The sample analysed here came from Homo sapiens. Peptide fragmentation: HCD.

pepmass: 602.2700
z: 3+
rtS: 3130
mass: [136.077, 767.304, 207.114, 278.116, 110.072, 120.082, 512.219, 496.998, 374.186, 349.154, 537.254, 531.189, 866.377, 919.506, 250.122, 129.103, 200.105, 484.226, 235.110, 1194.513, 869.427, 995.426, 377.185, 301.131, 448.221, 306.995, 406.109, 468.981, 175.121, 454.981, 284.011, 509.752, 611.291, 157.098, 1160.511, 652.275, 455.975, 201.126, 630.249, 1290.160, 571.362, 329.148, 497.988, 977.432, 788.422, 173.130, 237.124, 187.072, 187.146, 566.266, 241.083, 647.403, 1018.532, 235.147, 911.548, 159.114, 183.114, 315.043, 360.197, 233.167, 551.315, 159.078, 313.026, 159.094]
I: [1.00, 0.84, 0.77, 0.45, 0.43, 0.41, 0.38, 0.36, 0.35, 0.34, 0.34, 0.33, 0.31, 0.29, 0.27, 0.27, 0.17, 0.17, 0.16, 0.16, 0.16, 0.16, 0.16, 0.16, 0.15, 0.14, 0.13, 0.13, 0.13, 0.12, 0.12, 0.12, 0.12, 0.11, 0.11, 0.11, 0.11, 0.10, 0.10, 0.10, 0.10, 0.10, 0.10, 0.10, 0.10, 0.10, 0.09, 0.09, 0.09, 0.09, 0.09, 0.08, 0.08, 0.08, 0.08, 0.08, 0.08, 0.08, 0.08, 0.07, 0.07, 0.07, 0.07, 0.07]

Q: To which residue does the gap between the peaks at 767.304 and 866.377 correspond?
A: A difference of 99.073 is observed; it matches valine (V), residue mass 99.068.

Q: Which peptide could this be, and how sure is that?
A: AYNYVAQEVDDYHAF
Estimated confidence: 0.99

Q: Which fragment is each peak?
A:
m/z 110.07: H immonium
m/z 120.08: F immonium
m/z 136.08: Y immonium
m/z 200.11: int(AQ)
m/z 207.11: a2
m/z 235.11: b2
m/z 237.12: y2
m/z 250.12: int(YN-CO)
m/z 278.12: int(YN)
m/z 301.13: int(YH)
m/z 329.15: int(AQE)
m/z 349.15: b3
m/z 374.19: y3
m/z 377.19: int(NYV)
m/z 448.22: int(NYVA)
m/z 484.23: a4
m/z 512.22: b4
m/z 531.19: int(DDYH)
m/z 537.25: y4
m/z 611.29: b5
m/z 652.28: y5
m/z 767.30: y6
m/z 866.38: y7
m/z 995.43: y8
m/z 1194.51: y10

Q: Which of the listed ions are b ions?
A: b2, b3, b4 and b5.

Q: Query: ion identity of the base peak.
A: The identity of the m/z 136.077 peak is Y immonium: the immonium ion of tyrosine.

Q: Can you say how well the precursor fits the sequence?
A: Computed m/z 602.2653, giving +7.8 ppm error.